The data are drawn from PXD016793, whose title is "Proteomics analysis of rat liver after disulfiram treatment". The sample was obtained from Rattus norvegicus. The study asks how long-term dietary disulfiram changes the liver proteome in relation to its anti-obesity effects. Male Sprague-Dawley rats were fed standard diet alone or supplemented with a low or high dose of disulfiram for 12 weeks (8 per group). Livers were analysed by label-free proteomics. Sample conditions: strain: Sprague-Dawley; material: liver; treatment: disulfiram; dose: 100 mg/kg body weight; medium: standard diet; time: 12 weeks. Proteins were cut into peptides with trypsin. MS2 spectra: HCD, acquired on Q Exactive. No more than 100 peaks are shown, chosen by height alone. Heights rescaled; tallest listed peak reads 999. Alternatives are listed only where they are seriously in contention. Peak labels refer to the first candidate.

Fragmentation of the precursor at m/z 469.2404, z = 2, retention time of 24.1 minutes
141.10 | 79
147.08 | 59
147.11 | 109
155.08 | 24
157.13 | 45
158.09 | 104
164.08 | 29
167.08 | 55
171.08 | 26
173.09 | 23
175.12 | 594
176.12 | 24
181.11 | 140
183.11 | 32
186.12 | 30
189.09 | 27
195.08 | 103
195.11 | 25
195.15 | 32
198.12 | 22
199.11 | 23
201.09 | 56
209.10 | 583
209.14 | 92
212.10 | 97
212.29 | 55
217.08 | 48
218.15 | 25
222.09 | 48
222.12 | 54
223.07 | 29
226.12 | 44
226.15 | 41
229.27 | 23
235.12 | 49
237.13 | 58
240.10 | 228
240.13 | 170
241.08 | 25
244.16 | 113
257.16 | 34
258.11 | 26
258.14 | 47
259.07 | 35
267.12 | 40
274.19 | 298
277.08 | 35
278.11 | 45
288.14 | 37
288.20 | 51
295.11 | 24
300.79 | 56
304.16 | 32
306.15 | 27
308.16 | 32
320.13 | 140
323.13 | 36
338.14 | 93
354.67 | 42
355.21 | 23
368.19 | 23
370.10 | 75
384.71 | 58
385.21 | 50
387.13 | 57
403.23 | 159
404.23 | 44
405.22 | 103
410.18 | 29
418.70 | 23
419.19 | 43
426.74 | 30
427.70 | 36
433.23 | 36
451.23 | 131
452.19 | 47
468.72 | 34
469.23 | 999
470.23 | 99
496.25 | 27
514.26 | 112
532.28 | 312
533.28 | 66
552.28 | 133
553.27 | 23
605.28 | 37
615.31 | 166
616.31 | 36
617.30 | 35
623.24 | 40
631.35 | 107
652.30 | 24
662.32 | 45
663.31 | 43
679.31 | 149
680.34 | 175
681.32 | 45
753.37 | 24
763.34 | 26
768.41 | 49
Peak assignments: 175.12 [y_1], 304.16 [y_2], 451.23 [y_3], 552.28 [y_4], 680.34 [y_5], 258.14 [b_2], 158.09 [y_1-NH3], 662.32 [y_5-H2O], 663.31 [y_5-NH3], 240.13 [b_2-H2O], 368.19 [b_3-H2O], 617.30 [b_5-NH3], 176.12 [y_1 M+1], 553.27 [y_4 M+1]
Rank 1: EKQTFER, probability 95%
PTMs: none
Elemental formula: C40H64N12O14
Monoisotopic mass: 936.4665 Da
Precursor mass error: -0.3 ppm
Bonds covered: 5 of 6
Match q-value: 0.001
Protein match: Threonine--tRNA ligase 1, cytoplasmic (Tars1, Q5XHY5)
Location: 184-190
Taxon: Rattus norvegicus
Order not fixed by the main ion series: E1-K2